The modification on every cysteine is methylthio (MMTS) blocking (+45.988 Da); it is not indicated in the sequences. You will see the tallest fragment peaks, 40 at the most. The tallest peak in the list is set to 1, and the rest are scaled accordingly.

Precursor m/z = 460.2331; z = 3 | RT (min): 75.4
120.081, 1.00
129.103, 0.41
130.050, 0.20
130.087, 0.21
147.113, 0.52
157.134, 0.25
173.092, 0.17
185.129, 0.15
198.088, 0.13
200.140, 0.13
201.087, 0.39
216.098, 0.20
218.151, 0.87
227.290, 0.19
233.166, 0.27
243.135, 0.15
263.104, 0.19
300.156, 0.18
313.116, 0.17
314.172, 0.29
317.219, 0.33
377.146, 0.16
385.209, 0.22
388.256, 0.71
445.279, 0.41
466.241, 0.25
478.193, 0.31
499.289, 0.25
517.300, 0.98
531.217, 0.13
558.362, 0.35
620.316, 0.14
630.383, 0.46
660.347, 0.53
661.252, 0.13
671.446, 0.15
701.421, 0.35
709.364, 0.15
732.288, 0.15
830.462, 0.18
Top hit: FDNTAEALEAVAK (near certain)
PTMs: none
Formula: C60H95N15O22
Calculated monoisotopic mass: 1377.6776 Da
Matched intensity: 77%
Matched peaks: immonium F (120.081) | y1-H2O (129.103) | y1-NH3 (130.087) | y1 (147.113) | AL-CO internal (157.134) | TA internal (173.092) | AL internal (185.129) | NT-H2O internal (198.088) | y2-H2O (200.140) | AE internal (201.087) | NT internal (216.098) | y2 (218.151) | LE internal (243.135) | b2 (263.104) | EAV internal (300.156) | EAL internal (314.172) | y3 (317.219) | b3 (377.146) | AEAL internal (385.209) | y4 (388.256) | b4 (478.193) | y5-H2O (499.289) | y5 (517.300) | b5-H2O (531.217) | y6 (630.383) | b6-NH3 (661.252) | y7 (701.421) | b7-NH3 (732.288) | y8 (830.462)

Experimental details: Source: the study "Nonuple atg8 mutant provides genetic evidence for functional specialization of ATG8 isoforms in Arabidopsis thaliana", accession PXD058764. The sample originates from Arabidopsis thaliana. Conditions of this sample: strain: Col-0; material: seedlings, 7-day-old; extract: streptavidin pull-down of biotinylated proteins, on-bead trypsin digest. Enzyme used for proteolysis: trypsin. MS2 spectra: HCD, acquired on Orbitrap Exploris 480.